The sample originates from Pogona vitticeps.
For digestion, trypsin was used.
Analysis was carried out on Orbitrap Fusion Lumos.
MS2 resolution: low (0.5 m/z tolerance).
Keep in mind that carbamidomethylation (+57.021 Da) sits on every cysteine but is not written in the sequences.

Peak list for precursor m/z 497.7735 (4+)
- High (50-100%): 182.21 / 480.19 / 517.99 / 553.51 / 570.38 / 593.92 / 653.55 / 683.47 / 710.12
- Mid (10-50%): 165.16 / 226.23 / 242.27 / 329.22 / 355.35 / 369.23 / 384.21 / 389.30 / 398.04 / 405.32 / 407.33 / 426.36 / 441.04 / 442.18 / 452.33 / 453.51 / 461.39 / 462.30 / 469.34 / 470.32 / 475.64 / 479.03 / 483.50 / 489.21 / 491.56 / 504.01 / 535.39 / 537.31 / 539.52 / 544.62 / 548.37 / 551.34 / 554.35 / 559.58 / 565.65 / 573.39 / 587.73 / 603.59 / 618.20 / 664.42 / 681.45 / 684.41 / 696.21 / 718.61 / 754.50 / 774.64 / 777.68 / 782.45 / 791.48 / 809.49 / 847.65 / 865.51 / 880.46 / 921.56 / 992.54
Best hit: KPPPDEKEIAEALKIFY
Assignment confidence: secure
Close rivals: none
Molecular formula: C94H146N20O27
Matched intensity: 40%
Cleavages seen: 11 of 16
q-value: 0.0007
From protein: glutathione transferase (LOC110071524, A0ABM5GG55)
Protein positions: 219-235
Species: Pogona vitticeps
Observed mass: 1987.065 Da
Order taken from the database: K1-P2, P3-D5, K7-E8, K14-I15
Peak identities: y1 182.21 | b2 226.23 | y2 329.22 | b8-H2O^2+ 452.33 | b8^2+ 461.39 | b9^2+ 517.99 | b5 535.39 | b10^2+ 553.51 | y4 570.38 | b11^2+ 618.20 | b12^2+ 653.55 | b6 664.42 | y5 683.47 | y5 M+1 684.41 | b13^2+ 710.12 | y12-H2O^2+ 718.61 | y6 754.50 | y7-H2O 865.51 | b8 921.56